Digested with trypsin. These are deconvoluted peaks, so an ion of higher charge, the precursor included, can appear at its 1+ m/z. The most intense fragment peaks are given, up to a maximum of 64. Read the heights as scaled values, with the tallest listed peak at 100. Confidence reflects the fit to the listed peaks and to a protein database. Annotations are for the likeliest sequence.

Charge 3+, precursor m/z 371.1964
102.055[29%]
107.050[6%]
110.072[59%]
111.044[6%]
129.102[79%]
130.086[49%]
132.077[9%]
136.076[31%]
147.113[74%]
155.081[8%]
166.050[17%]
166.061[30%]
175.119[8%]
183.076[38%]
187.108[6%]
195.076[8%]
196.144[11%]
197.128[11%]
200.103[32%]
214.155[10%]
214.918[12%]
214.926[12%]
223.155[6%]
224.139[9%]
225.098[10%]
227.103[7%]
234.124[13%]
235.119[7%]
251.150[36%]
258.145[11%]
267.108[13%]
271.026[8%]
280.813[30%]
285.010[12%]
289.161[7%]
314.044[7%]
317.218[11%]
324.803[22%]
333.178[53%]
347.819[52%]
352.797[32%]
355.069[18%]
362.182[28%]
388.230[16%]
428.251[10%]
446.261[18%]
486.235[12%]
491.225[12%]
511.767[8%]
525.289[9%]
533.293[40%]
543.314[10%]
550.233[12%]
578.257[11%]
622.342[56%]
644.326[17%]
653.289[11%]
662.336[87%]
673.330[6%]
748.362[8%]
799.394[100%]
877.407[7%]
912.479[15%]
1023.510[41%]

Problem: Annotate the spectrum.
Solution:
m/z 147.113: y1+
m/z 333.178: y3+
m/z 446.261: y4+
m/z 533.293: y5+
m/z 662.336: y6+
m/z 799.394: y7+
m/z 912.479: y8+
m/z 200.103: b2+
m/z 129.102: y1-H2O+
m/z 130.086: y1-NH3+
m/z 258.145: y2-H2O+
m/z 428.251: y4-H2O+
m/z 644.326: y6-H2O+
m/z 1023.510: y9-NH3+
m/z 511.767: y9-H2O++
m/z 183.076: b2-NH3+
m/z 223.155: int(IH-CO)
m/z 251.150: int(IH)
m/z 267.108: int(HE)
m/z 102.055: imm(E)
m/z 110.072: imm(H)

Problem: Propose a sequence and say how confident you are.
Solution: AQIHESLGEK
Conf.: secure, 99%

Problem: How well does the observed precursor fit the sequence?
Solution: Expected m/z 371.1963; deviation +0.4 ppm.

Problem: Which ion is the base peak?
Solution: m/z 799.394 corresponds to y7+, i.e. the last 7 residues (HESLGEK), charge 1+.

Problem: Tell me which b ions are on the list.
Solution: b2.

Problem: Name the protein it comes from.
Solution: Proton pump-interactor 1-like isoform X1 (LOC104210171, A0A1U7USU9, Nicotiana sylvestris), residues 230 to 239; the same sequence is also encoded elsewhere (other genes: 2).